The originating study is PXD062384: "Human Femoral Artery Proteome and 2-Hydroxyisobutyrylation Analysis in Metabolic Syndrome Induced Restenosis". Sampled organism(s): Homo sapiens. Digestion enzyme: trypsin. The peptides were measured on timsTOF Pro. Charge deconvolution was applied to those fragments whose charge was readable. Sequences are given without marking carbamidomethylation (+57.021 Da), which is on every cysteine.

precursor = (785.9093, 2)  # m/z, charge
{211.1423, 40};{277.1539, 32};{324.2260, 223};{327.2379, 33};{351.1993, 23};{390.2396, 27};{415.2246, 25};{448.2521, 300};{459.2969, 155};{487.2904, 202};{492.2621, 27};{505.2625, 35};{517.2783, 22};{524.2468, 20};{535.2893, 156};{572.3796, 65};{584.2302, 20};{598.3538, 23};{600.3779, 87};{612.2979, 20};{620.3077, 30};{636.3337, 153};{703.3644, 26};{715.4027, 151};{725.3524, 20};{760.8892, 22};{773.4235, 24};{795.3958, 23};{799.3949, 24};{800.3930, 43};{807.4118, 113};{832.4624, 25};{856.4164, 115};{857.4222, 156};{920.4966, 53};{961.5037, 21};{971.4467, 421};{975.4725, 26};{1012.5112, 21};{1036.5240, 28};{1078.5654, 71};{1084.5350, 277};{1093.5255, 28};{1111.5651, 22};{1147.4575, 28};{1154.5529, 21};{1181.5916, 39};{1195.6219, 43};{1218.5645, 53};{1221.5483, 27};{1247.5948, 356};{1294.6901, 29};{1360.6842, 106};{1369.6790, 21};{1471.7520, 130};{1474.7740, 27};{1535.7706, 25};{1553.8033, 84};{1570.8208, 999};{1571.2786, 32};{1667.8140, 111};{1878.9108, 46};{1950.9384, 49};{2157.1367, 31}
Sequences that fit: {"PLIYLDGYTSPGFK": "confident"}
PTMs: none; Calculated mass: 1569.8079 Da; Intensity explained: 70%; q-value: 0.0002; Protein's organism: Homo sapiens; Measured neutral mass: 1569.804 Da; Stretches of unproven order: P1-L2, G12-K14
Fragment matches: 211.1423 (b2), 277.1539 (y2-NH3), 324.2260 (b3), 351.1993 (y3), 390.2396 (int. LIY), 448.2521 (y4), 459.2969 (a4), 487.2904 (b4), 505.2625 (int. IYLD), 517.2783 (y5-H2O), 535.2893 (y5), 572.3796 (a5), 600.3779 (b5), 636.3337 (y6), 715.4027 (b6), 799.3949 (y7), 856.4164 (y8), 971.4467 (y9), 1036.5240 (b9), 1084.5350 (y10), 1247.5948 (y11), 1360.6842 (y12), 1570.8208 (p)